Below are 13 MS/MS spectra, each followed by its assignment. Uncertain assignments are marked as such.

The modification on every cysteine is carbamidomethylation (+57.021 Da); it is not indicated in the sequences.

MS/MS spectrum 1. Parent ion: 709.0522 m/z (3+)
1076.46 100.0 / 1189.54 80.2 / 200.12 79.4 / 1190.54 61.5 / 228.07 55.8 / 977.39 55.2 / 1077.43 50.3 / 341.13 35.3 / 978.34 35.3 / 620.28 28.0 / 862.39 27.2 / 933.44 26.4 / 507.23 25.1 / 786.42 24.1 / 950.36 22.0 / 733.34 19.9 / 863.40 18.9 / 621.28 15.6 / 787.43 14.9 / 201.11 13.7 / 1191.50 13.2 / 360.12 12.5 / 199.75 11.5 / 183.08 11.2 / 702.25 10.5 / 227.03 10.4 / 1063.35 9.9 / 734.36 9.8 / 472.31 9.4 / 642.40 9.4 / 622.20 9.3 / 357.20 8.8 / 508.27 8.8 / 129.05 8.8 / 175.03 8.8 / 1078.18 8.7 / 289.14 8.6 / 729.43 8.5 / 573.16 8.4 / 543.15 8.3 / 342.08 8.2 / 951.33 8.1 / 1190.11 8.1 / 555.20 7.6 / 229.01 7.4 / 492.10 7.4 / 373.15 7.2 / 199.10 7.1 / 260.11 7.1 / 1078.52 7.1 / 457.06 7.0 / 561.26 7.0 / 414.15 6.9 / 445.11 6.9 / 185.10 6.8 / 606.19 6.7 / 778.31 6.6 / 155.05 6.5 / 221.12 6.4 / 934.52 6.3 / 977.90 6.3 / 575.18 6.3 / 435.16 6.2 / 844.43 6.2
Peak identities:
260.11	y(2)
373.15	y(3)
472.31	y(4)
642.40	y(6)
729.43	y(7)
786.42	y(8)
492.10	b(4)
950.36	b(8)
1063.35	b(9)
129.05	y(1)-H2O
360.12	b(3)-NH3
733.34	b(13)-H2O^2+
221.12	a(2)
933.44	y(9) or b(17)^2+
787.43	y(8) iso1
951.33	b(8) iso1
Likeliest peptide: TFKDISEELEFGSGIVLLK
Confidence in the match: secure, 99%
Modified residues: none | Calculated monoisotopic mass: 2124.1354 Da | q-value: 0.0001 | Precursor neutral mass: 2124.135 Da

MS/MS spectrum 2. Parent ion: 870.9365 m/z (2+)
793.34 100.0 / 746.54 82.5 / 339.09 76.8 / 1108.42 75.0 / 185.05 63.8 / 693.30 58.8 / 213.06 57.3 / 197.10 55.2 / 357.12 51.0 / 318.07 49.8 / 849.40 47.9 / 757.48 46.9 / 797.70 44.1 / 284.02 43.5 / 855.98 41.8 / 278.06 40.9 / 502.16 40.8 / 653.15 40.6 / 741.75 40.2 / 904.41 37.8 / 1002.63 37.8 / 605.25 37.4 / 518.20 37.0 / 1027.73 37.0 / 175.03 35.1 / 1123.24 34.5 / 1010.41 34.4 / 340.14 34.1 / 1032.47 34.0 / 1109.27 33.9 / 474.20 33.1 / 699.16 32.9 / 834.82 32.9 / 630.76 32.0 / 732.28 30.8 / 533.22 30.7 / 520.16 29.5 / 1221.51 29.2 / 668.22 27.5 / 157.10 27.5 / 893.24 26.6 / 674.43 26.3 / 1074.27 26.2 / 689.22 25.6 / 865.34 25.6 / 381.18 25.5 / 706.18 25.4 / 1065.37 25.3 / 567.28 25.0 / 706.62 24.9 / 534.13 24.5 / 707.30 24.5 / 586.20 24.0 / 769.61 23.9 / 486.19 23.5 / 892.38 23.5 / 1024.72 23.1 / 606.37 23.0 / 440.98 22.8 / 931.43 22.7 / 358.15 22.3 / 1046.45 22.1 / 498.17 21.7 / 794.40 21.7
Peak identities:
318.07	y(3)
518.20	y(5)
605.25	y(6)
706.18	y(7)
793.34	y(8)
892.38	y(9)
1108.42	y(11)
1221.51	y(12)
693.30	y(13)^2+
357.12	b(3)
520.16	b(4)
849.40	b(7)
689.22	y(7)-NH3
339.09	b(3)-H2O
502.16	b(4)-H2O
931.43	b(8)-NH3
794.40	y(8) iso1
1109.27	y(11) iso1
Likeliest peptide: EINYLSEVSTSTVNGK
Confidence in the match: secure, 99%
Modified residues: none | Calculated monoisotopic mass: 1739.8578 Da | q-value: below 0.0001 | Precursor neutral mass: 1739.858 Da

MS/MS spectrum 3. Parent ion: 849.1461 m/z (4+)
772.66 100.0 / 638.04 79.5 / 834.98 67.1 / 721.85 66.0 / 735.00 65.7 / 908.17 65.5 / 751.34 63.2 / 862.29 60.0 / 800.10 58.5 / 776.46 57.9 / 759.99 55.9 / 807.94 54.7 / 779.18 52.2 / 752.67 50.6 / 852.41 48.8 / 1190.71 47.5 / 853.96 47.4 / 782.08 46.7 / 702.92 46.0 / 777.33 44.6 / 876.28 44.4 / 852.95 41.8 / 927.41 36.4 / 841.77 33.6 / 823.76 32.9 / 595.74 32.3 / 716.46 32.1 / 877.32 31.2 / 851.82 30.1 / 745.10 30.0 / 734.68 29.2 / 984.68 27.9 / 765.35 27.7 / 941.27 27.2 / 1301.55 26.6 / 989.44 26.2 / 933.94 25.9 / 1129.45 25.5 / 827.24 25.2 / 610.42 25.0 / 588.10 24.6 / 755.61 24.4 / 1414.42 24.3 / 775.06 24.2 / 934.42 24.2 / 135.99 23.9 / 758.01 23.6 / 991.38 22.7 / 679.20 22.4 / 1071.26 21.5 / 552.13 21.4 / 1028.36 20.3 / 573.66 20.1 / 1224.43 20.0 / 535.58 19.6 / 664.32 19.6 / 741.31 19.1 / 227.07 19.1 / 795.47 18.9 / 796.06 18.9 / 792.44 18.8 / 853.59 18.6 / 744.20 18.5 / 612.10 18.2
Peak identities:
876.28	y(8)
989.44	y(9)
852.41	y(16)^2+
933.94	y(17)^2+
679.20	b(5)
941.27	b(7)
535.58	b(8)^2+
1414.42	b(11)
1129.45	a(9)
135.99	immonium Y
877.32	y(8) iso1
Likeliest peptide: RIDMYM(ox)DESEQLYPEQSTTAIVTYHSAAK
Confidence in the match: favoured, 75%
Close rivals: RIDM(ox)YMDESEQLYPEQSTTAIVTYHSAAK (outside chance, 15%)
Localization is not certain.
Precursor neutral mass: 3392.555 Da

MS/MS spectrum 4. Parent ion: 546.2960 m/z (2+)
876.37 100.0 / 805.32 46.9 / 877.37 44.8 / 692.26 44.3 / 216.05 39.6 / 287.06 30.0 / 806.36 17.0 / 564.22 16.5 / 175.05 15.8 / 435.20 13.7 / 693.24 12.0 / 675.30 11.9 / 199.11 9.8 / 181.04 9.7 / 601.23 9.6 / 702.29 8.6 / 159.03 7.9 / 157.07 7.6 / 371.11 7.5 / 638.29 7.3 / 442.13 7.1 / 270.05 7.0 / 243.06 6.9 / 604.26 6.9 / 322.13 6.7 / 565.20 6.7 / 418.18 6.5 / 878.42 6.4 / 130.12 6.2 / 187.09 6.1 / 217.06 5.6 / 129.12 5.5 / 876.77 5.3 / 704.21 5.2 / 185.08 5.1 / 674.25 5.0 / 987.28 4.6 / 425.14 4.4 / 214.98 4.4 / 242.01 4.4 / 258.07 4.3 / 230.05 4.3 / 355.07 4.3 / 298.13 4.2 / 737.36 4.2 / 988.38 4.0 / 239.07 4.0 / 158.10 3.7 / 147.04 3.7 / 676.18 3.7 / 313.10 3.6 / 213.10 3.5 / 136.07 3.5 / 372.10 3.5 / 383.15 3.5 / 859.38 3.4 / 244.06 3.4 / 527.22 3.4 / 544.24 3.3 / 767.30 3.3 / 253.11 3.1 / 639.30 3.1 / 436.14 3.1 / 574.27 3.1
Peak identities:
175.05	y(1)
322.13	y(2)
435.20	y(3)
564.22	y(4)
692.26	y(5)
805.32	y(6)
876.37	y(7)
216.05	b(2)
287.06	b(3)
157.07	y(1)-H2O
418.18	y(3)-NH3
674.25	y(5)-H2O
675.30	y(5)-NH3
859.38	y(7)-NH3
199.11	b(2)-NH3
270.05	b(3)-NH3
383.15	b(4)-NH3
436.14	y(3) iso1
565.20	y(4) iso1
676.18	y(5)-NH3 iso1
693.24	y(5) iso1
806.36	y(6) iso1
Likeliest peptide: SQALQELFR
Confidence in the match: secure, 99%
Modified residues: none | Calculated monoisotopic mass: 1090.5771 Da | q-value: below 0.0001 | Precursor neutral mass: 1090.577 Da

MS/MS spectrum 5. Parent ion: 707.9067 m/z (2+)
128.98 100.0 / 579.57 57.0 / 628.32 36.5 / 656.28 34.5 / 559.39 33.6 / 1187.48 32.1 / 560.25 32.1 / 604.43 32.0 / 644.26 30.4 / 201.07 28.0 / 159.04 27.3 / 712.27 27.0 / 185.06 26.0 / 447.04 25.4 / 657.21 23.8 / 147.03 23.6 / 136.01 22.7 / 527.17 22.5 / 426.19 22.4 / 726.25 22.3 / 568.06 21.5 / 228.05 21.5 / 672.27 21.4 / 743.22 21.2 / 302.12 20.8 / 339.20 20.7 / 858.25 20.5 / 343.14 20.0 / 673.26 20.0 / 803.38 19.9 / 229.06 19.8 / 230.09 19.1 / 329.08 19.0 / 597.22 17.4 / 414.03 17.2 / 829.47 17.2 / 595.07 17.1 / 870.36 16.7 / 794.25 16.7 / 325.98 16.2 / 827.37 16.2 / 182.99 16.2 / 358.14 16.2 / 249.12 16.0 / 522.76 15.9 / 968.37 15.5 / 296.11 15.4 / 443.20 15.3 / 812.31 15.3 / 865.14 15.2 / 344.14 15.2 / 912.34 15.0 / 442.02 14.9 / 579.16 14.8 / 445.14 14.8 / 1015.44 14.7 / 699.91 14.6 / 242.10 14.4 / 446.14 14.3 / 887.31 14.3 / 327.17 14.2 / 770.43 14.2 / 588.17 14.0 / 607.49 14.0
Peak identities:
147.03	y(1)
887.31	y(7)
1015.44	y(8)
1187.48	y(10)
228.05	b(2)
329.08	b(3)
128.98	y(1)-H2O
242.10	y(2)-H2O
656.28	y(5)-NH3
870.36	y(7)-NH3
159.04	immonium W
Likeliest peptide: VKTAQDVLNWIK
Confidence in the match: probable, 90%
Modified residues: none | Calculated monoisotopic mass: 1413.7980 Da | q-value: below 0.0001 | Precursor neutral mass: 1413.799 Da

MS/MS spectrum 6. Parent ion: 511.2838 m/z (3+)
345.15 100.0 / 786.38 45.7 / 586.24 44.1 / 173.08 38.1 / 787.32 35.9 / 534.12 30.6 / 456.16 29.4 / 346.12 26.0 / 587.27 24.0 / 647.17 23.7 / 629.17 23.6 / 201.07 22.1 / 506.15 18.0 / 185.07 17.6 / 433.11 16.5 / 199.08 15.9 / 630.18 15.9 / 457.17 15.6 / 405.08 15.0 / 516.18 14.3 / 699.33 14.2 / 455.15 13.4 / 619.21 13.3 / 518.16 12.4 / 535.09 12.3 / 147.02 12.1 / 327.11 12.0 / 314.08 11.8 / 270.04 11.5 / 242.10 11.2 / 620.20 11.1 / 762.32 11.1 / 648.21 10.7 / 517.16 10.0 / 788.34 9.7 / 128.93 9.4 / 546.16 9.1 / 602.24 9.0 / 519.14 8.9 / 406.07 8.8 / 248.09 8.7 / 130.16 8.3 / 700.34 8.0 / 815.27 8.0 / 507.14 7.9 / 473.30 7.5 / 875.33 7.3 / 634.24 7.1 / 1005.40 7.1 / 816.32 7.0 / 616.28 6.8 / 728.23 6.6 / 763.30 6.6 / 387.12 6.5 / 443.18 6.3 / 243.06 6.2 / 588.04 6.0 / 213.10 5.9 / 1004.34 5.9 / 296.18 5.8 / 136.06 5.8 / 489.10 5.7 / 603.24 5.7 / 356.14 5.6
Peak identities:
147.02	y(1)
248.09	y(2)
345.15	y(3)
173.08	y(3)^2+
473.30	y(4)
586.24	y(5)
699.33	y(6)
786.38	y(7)
443.18	y(8)^2+
199.08	b(2)
314.08	b(3)
534.12	b(5)
647.17	b(6)
327.11	y(3)-H2O
455.15	y(4)-H2O
456.16	y(4)-NH3
296.18	b(3)-H2O
516.18	b(5)-H2O
629.17	b(6)-H2O
728.23	b(7)-H2O
815.27	b(8)-H2O
506.15	a(5)
619.21	a(6)
136.06	immonium Y
535.09	b(5) iso1
648.21	b(6) iso1
700.34	y(6) iso1
Likeliest peptide: TPDGYLVSLLQPTK
Confidence in the match: secure, 99%
Modified residues: none | Calculated monoisotopic mass: 1530.8294 Da | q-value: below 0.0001 | Precursor neutral mass: 1530.830 Da

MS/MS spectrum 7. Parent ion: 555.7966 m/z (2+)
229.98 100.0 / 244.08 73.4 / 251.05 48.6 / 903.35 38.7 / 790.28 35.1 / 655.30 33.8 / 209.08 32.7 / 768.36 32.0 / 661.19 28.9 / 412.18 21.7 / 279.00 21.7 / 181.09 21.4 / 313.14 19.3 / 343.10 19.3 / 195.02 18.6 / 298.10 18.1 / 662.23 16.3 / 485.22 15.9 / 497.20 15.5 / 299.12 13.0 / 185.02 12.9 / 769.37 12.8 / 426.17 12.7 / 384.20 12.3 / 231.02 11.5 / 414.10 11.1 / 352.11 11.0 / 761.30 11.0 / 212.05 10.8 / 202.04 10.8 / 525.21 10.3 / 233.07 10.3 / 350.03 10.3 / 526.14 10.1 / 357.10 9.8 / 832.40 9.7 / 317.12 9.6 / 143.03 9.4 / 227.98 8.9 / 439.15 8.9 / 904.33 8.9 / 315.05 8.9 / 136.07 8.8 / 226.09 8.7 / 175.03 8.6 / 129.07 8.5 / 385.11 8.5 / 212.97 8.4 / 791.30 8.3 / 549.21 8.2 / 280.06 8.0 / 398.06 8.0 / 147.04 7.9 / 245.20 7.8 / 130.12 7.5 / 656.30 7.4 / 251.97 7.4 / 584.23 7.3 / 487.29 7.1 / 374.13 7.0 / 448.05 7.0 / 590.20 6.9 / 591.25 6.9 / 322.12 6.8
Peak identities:
147.04	y(1)
317.12	y(3)
448.05	y(4)
549.21	y(5)
761.30	y(7)
832.40	y(8)
279.00	b(2)
350.03	b(3)
129.07	y(1)-H2O
251.05	a(2)
322.12	a(3)
136.07	immonium Y
Likeliest peptide: DYAVLTMVAK
Confidence in the match: probable, 90%
Modified residues: none | Calculated monoisotopic mass: 1109.5791 Da | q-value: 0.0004 | Precursor neutral mass: 1109.579 Da

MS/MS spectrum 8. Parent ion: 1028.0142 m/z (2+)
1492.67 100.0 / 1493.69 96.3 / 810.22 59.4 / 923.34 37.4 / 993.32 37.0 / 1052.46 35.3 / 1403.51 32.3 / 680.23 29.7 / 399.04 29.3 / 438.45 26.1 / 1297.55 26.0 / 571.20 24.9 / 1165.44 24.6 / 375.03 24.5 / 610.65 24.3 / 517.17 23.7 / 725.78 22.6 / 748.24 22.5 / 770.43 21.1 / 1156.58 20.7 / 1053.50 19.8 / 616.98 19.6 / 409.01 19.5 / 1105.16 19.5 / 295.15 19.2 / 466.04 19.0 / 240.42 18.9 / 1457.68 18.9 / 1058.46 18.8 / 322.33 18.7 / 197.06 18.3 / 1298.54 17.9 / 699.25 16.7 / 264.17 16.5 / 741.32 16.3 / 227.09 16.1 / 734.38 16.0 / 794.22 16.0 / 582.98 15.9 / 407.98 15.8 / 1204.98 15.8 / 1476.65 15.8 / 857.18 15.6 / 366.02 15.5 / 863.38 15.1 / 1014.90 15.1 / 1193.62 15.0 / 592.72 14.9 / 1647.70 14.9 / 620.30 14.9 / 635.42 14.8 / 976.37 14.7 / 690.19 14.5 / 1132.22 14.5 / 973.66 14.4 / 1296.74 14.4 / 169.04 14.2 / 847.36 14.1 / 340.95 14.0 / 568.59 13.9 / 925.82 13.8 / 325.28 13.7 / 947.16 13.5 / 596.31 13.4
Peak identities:
810.22	y(6)
923.34	y(7)
1052.46	y(8)
1165.44	y(9)
1492.67	y(12)
1053.50	y(8) iso1
1493.69	y(12) iso1
Likeliest peptide: TSTSADPVMLEIFNNLFR
Confidence in the match: probable, 90%
Modified residues: none | Calculated monoisotopic mass: 2054.0143 Da | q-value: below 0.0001 | Precursor neutral mass: 2054.014 Da

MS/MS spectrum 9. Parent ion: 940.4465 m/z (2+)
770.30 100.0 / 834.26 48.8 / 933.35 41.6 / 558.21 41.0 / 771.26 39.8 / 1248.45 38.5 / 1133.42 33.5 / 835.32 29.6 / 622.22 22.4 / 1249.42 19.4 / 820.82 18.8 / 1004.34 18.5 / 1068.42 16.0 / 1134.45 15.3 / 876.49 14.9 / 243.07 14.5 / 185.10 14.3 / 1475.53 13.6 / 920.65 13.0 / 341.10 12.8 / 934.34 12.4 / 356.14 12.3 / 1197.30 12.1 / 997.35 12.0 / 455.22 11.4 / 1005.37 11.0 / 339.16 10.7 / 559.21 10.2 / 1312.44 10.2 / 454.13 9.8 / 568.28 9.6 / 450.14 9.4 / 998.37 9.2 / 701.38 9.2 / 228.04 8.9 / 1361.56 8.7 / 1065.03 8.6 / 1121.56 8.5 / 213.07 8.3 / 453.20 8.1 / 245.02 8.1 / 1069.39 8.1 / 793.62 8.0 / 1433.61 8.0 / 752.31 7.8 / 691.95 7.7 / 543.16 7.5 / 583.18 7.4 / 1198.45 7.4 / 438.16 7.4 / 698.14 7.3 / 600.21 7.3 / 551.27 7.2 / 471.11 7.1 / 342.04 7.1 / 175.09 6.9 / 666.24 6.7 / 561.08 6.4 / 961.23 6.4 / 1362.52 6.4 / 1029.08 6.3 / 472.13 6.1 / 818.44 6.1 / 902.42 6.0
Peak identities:
175.09	y(1)
450.14	y(4)
622.22	y(6)
834.26	y(8)
997.35	y(9)
1068.42	y(10)
1197.30	y(11)
1312.44	y(12)
770.30	y(14)^2+
213.07	b(2)
341.10	b(3)
455.22	b(4)
568.28	b(5)
438.16	b(4)-NH3
666.24	b(6)-NH3
185.10	a(2)
835.32	y(8) iso1
998.37	y(9) iso1
1069.39	y(10) iso1
1198.45	y(11) iso1
Likeliest peptide: LVQNLDEAYPDATGAM(ox)R
Confidence in the match: secure, 99%
Modified residues: oxidation on M16 | Calculated monoisotopic mass: 1878.8782 Da | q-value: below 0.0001 | Precursor neutral mass: 1878.878 Da

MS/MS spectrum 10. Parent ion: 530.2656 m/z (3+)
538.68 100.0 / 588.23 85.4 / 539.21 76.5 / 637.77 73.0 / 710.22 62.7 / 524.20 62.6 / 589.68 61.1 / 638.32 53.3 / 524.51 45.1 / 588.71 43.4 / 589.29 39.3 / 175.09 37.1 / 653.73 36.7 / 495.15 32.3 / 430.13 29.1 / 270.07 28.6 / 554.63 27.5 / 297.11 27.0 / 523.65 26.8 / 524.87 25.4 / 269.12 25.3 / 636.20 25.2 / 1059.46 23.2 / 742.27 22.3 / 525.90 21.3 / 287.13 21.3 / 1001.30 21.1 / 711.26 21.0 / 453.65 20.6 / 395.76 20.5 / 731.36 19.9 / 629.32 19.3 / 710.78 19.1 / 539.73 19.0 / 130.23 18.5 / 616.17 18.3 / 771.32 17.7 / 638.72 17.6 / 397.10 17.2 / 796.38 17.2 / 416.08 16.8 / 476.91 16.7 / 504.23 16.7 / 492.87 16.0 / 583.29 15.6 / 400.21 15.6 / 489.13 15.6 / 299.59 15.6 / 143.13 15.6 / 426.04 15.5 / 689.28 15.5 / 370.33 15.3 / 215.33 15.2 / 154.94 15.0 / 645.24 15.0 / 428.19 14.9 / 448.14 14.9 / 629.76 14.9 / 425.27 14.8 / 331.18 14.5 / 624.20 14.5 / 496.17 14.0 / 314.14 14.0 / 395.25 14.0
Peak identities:
175.09	y(1)
331.18	y(2)
430.13	y(3)
495.15	y(8)^2+
538.68	y(9)^2+
588.23	y(10)^2+
637.77	y(11)^2+
731.36	y(12)^2+
629.76	b(11)^2+
297.11	b(2)-H2O
397.10	b(3)-NH3
583.29	b(5)-NH3
287.13	a(2)
524.20	p-H2O^3+
Likeliest peptide: QWVVSNENSDVRR
Confidence in the match: secure, 99%
Modified residues: none | Calculated monoisotopic mass: 1587.7754 Da | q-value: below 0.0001 | Precursor neutral mass: 1587.775 Da

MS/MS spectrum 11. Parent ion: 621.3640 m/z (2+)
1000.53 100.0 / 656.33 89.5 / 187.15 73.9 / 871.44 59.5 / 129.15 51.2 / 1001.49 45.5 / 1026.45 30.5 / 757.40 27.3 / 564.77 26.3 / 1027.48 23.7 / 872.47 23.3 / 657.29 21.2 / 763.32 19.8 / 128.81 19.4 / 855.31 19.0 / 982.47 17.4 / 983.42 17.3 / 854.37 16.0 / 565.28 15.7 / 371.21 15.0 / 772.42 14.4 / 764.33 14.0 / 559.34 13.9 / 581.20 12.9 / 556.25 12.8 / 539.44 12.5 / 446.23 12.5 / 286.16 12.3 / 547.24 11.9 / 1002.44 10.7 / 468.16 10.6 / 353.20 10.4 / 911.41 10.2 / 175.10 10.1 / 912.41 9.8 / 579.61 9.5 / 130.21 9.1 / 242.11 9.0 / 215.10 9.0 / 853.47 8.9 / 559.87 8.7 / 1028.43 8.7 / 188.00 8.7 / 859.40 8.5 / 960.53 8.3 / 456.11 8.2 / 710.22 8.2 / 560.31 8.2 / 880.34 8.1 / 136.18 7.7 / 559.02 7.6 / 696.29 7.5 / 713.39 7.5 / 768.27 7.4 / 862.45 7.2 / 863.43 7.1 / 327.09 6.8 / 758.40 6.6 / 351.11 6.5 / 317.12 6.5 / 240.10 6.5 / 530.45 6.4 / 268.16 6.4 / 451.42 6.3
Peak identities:
175.10	y(1)
446.23	y(4)
559.34	y(5)
656.33	y(6)
757.40	y(7)
871.44	y(8)
1000.53	y(9)
564.77	y(10)^2+
242.11	b(2)
371.21	b(3)
853.47	y(8)-H2O
982.47	y(9)-H2O
353.20	b(3)-H2O
468.16	b(4)-NH3
657.29	y(6) iso1
758.40	y(7) iso1
872.47	y(8) iso1
1001.49	y(9) iso1
Likeliest peptide: LKENTPISIAR
Confidence in the match: secure, 99%
Modified residues: none | Calculated monoisotopic mass: 1240.7139 Da | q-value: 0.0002 | Precursor neutral mass: 1240.713 Da

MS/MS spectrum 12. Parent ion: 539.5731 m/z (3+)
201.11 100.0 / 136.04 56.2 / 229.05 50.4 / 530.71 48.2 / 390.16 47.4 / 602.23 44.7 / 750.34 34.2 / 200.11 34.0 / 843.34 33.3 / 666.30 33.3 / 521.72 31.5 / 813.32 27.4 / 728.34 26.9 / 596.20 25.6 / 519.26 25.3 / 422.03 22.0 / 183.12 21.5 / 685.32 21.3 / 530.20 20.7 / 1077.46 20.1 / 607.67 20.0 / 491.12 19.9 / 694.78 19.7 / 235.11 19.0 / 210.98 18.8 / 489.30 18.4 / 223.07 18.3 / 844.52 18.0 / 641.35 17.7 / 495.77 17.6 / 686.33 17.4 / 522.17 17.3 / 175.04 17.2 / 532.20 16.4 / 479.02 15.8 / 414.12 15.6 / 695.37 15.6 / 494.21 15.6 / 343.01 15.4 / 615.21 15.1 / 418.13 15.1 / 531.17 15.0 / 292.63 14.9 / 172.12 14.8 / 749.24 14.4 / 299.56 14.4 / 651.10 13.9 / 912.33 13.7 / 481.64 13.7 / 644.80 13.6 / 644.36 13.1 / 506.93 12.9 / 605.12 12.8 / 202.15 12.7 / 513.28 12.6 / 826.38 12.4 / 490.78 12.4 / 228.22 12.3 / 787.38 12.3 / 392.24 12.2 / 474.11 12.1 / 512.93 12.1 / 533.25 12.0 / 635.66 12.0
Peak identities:
175.04	y(1)
390.16	y(3)
519.26	y(4)
666.30	y(5)
813.32	y(6)
695.37	y(11)^2+
228.22	b(2)
641.35	b(6)
494.21	b(5)-H2O
200.11	a(2)
136.04	immonium Y
Likeliest peptide: QVLGNEYM(ox)M(ox)ESQR
Confidence in the match: secure, 99%
Modified residues: oxidation on M8 and oxidation on M9 | Calculated monoisotopic mass: 1615.6970 Da | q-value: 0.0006 | Precursor neutral mass: 1615.697 Da

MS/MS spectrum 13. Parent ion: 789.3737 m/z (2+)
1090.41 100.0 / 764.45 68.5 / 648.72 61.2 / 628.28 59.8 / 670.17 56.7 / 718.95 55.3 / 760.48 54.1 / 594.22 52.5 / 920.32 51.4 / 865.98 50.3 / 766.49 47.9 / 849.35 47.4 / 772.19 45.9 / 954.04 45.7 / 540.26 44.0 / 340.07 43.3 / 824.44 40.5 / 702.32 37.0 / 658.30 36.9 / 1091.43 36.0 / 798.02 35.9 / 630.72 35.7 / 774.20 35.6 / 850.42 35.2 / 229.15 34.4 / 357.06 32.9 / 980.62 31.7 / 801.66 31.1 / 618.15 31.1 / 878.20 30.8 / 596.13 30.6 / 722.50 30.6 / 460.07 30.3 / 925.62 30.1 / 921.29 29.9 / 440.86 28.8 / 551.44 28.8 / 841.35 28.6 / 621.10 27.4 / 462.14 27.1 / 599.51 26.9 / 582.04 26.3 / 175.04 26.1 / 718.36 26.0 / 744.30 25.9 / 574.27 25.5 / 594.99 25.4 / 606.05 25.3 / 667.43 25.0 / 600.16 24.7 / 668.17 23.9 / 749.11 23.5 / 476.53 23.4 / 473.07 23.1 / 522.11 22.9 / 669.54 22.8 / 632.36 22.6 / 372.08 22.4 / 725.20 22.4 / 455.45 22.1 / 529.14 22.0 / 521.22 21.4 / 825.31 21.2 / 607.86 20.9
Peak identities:
175.04	y(1)
628.28	y(5)
920.32	y(7)
1090.41	y(9)
229.15	b(2)
357.06	b(3)
658.30	b(6)
340.07	b(3)-NH3
921.29	y(7) iso1
1091.43	y(9) iso1
Likeliest peptide: NNQMGIEYPEINR
Confidence in the match: probable, 90%
Modified residues: none | Calculated monoisotopic mass: 1576.7304 Da | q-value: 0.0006 | Precursor neutral mass: 1576.733 Da

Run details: Sample species: Trichodesmium erythraeum IMS101. Enzymatic digestion was performed using trypsin. Measurements were performed with Orbitrap Fusion as the instrument. MS2 resolution: low (0.5 m/z tolerance).